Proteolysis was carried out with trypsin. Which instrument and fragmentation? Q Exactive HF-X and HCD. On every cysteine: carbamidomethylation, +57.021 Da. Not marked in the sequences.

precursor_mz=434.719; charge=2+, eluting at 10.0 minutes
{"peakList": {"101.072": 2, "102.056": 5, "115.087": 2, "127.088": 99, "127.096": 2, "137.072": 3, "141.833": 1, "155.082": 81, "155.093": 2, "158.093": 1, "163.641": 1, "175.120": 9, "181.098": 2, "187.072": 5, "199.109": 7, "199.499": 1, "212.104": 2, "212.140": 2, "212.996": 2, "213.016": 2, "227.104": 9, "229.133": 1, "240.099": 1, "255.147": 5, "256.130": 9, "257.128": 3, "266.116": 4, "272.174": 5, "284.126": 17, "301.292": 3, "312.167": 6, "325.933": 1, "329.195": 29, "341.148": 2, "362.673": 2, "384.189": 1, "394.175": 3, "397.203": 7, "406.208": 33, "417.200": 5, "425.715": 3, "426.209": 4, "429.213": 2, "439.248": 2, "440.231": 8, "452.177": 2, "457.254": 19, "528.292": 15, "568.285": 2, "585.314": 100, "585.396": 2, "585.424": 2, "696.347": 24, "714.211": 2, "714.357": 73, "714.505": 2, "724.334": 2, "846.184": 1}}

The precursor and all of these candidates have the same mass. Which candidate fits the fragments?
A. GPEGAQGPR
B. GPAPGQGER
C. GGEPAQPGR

GPEGAQGPR, option A. Count of matched b and y ions: 12 for A, 4 for B and 7 for C.

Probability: 99%
Annotation: imm Q 101.072 | imm E 102.056 | a2 127.088 | b2-H2O 137.072 | b2 155.082 | y1-NH3 158.093 | y1 175.120 | internal-EG 187.072 | internal-PE-CO 199.109 | internal-PE 227.104 | y4++ 229.133 | y2-NH3 255.147 | a3 256.130 | internal-GAQ 257.128 | b3-H2O 266.116 | y2 272.174 | b3 284.126 | y3-NH3 312.167 | y3 329.195 | b4 341.148 | b5-H2O 394.175 | y8-H2O++ 397.203 | y8++ 406.208 | precursor-H2O++ 425.715 | precursor-NH3++ 426.209 | y4-NH3 440.231 | y4 457.254 | y5 528.292 | y6-NH3 568.285 | y6 585.314 | y7-H2O 696.347 | y7 714.357